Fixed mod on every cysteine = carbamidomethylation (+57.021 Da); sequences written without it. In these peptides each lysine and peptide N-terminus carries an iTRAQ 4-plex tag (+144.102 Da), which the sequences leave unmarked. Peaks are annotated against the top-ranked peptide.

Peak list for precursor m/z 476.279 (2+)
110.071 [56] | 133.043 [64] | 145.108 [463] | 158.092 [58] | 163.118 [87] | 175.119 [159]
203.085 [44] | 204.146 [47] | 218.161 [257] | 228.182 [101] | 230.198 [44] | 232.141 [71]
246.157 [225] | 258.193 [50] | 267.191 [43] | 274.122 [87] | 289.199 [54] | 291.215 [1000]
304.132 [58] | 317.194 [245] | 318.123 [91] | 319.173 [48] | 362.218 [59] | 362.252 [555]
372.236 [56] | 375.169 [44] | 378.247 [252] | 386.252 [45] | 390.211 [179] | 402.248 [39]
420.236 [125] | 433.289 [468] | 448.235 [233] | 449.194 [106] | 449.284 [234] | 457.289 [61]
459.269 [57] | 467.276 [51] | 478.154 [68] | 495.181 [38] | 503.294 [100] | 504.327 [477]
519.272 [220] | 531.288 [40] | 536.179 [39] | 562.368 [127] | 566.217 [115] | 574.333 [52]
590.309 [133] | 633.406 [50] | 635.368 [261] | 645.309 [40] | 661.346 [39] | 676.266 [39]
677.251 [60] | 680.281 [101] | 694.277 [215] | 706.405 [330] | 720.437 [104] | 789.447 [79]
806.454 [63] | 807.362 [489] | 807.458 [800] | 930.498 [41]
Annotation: y1 291.215, y2 362.252, y4 504.327, y3 433.289, intact tag 145.108, y6 706.405, y5 635.368, a1 218.161, b2 317.194, b3 448.235, b1 246.157, b4 519.272, b5 590.309, a3 420.236, internal AMA 274.122, a2 289.199, prec-H2O^2+ 467.276, internal AM 203.085, b6 661.346
Candidate peptides:
* TAMAAAK	0.99
Modifications: only the fixed ones; Matched intensity: 52%; Bonds covered: 6 of 6; Protein's organism: Mus musculus; Neutral mass: 950.543 Da; Residues the ladder does not order: none

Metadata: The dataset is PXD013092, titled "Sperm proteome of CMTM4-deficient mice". Sample species: Mus musculus. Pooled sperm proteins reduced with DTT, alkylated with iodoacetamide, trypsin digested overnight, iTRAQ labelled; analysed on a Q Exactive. Conditions of this sample: material: sperm; itraq mix: Cmtm4 knockout and wild type. The protease used was trypsin. Recorded on Q Exactive.